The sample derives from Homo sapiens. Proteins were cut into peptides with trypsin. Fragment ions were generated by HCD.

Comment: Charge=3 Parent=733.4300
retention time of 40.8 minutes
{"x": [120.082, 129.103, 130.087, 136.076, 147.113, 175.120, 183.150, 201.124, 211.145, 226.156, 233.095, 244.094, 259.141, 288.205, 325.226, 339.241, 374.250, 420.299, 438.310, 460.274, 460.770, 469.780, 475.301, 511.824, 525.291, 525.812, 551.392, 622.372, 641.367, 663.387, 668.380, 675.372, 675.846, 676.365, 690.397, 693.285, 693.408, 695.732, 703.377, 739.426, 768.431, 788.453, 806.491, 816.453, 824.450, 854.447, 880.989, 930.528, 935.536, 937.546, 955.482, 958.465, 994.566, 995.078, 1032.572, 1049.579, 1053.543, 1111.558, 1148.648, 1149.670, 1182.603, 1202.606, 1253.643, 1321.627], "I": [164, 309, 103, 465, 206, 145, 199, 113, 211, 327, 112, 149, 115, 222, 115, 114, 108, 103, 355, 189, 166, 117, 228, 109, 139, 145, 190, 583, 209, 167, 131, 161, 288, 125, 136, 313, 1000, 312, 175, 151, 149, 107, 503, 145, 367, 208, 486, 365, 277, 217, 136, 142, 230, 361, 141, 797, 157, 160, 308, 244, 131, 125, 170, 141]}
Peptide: LPKVIGNQSLVNELAFTARK (99%)
PTMs: none
Theoretical neutral mass: 2197.2583 Da
Error: +4.5 ppm
Matched intensity: 62%
Cleavages seen: 15 of 19
From protein: Delta(3,5)-Delta(2,4)-dienoyl-CoA isomerase, mitochondrial (ECH1, Q13011)
Taxon: Homo sapiens
Measured neutral mass: 2197.268 Da
Residues the ladder does not order: G6-S9, A18-R19
Labelled peaks:
120.082: immonium F
129.103: y1-18
130.087: y1-17
147.113: y1
183.150: a2
201.124: internal SL
211.145: b2
226.156: internal PK
244.094: internal NE
325.226: internal PKV
339.241: b3
374.250: y3
420.299: b4-18
438.310: b4
460.274: b9-18^2+
460.770: b9-17^2+
475.301: y4
525.291: y9^2+
551.392: b5
622.372: y5
663.387: y18^3+
693.408: y6
695.732: y19^3+
806.491: y7
824.450: y15^2+
880.989: y16^2+
930.528: y17^2+
935.536: y8
937.546: b9
994.566: y18^2+
1049.579: y9
1148.648: y10